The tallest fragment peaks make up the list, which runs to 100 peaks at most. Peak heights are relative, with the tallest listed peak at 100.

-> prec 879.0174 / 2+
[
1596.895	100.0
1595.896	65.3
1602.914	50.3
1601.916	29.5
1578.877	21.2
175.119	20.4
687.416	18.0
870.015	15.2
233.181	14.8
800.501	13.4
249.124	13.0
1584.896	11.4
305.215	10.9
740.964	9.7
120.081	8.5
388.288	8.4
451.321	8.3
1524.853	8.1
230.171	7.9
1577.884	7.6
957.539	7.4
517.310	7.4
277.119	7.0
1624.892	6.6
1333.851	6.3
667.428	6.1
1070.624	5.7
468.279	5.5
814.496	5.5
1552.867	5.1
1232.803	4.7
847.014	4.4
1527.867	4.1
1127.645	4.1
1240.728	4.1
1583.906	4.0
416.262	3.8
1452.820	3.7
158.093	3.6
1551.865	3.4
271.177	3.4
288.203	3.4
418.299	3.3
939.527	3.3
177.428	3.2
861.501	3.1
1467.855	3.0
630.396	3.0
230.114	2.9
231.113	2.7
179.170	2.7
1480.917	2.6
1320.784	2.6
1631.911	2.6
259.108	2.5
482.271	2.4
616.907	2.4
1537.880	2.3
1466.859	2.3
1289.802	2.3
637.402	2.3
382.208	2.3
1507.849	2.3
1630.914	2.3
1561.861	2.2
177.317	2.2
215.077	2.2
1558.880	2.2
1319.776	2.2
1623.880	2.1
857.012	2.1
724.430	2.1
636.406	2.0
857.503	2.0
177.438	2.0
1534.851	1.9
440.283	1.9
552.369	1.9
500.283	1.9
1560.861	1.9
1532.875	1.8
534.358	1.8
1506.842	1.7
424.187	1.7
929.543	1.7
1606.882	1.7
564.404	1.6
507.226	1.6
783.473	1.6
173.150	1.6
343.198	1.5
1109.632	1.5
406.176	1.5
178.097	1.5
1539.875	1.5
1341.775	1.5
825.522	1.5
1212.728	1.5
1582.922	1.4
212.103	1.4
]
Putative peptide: EFFTK[+304.2071]LGITQLR, probability 99%
Modifications: a TMTpro tag on K5
Formula: C76[13C]7H134N18[15N]2O21
Mass error: -0.3 ppm
Intensity explained: 32%
Source protein: Phenylalanine--tRNA ligase alpha subunit (FARSA, Q9Y285)
Position in protein: 393-404
Peak assignments: 120.081 [F immonium], 158.093 [y1-NH3], 175.119 [y1], 249.124 [a2], 259.108 [b2-H2O], 271.177 [y2-NH3], 277.119 [b2], 288.203 [y2], 305.215 [tag ion], 343.198 [int. ITQ], 406.176 [b3-H2O], 416.262 [y3], 424.187 [b3], 500.283 [y4-NH3], 507.226 [b4-H2O], 517.310 [y4], 616.907 [y8^2], 630.396 [y5], 667.428 [y9^2], 687.416 [y6], 740.964 [y10^2], 783.473 [y7-NH3], 800.501 [y7], 814.496 [y11^2], 870.015 [prec-H2O^2], 929.543 [a5], 939.527 [b5-H2O], 957.539 [b5], 1070.624 [b6], 1109.632 [b7-H2O], 1127.645 [b7], 1212.728 [a8], 1232.803 [y8], 1240.728 [b8], 1333.851 [y9], 1341.775 [b9], 1452.820 [b10-NH3], 1480.917 [y10], 1582.922 [b11]

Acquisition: Species sampled: Homo sapiens. The sample: material: cells; health: childhood B cell precursor acute lymphoblastic leukemia; extract: soluble protein after heat treatment; fraction: 56. The sample was digested using trypsin. Peptides were fragmented with HCD and the spectra were recorded on Q Exactive HF.